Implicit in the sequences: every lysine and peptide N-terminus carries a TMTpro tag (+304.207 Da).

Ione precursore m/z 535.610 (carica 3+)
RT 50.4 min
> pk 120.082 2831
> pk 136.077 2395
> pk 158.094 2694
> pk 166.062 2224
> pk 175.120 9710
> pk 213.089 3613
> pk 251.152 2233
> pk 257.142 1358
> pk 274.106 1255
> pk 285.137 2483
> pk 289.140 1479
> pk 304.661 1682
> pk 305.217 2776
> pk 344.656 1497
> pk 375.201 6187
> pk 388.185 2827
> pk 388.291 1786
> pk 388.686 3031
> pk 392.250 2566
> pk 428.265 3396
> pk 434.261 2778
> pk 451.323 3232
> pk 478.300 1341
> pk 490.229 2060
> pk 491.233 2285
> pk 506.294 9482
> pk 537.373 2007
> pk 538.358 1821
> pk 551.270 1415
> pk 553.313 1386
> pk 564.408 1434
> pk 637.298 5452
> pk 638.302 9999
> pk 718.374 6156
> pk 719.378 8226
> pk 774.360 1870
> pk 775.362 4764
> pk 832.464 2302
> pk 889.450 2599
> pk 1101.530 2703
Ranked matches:
1) SNPDLHFDAER, 99%
PTMs: only the fixed ones | Explained intensity: 40% | Bonds covered: 8 of 10 | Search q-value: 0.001 | Source protein: von Willebrand factor A domain-containing protein 7 (Vwa7, Q9JHA8) | Location: 123-133 | Order not shown by the fragments: P3-D4, A9-E10
Peaks accounted for: y1 175.120, b2 506.294, y3 375.201, b4 718.374, y5 637.298, imm. F 120.082, cleaved tag 305.217, y1-NH3 158.094, b1 392.250, y4 490.229, y6 774.360, a2 478.300

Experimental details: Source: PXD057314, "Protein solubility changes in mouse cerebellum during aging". Sample: Mus musculus. Experimental condition: run type: fraction series; material: cerebellum; fraction: 42. Protease used: trypsin. Recorded with HCD fragmentation (instrument: Orbitrap Exploris 480).